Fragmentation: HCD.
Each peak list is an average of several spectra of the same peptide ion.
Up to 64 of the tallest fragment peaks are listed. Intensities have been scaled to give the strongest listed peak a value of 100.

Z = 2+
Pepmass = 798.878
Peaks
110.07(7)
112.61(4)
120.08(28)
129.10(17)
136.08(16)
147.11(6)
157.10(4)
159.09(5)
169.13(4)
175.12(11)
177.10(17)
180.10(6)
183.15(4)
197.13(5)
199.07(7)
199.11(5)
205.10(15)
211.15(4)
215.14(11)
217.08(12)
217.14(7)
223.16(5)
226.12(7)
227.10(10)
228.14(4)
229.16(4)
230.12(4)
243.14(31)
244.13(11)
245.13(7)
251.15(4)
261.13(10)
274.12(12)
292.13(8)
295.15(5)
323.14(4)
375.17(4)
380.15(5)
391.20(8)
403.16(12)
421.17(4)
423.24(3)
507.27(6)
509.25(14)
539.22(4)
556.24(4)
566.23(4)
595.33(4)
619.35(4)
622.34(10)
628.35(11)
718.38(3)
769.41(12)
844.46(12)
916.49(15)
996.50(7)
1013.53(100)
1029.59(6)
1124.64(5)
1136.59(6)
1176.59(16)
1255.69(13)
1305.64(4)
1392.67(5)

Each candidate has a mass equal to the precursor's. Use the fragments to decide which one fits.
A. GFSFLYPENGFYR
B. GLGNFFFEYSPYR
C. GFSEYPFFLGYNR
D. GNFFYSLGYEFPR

C
Series b and y, matched ions: 5 for A, 2 for B, 12 for C and 1 for D.

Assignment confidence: high, 99%
What each peak is:
* 1013.53 = y8
* 120.08 = Imm-F
* 177.10 = a2
* 136.08 = Imm-Y
* 1176.59 = y9
* 205.10 = b2
* 509.25 = y4
* 217.08 = internal SE
* 769.41 = y6
* 403.16 = b4-H2O
* 274.12 = b3-H2O
* 175.12 = y1
* 622.34 = y5
* 261.13 = internal YP
* 292.13 = b3
* 996.50 = y8-NH3
* 199.07 = internal SE-H2O
* 245.13 = internal PF
* 217.14 = internal PF-CO
* 507.27 = y8++
* 380.15 = internal SEY
* 1392.67 = y11
* 295.15 = internal FF
* 421.17 = b4
* 1305.64 = y10
* 566.23 = b5-H2O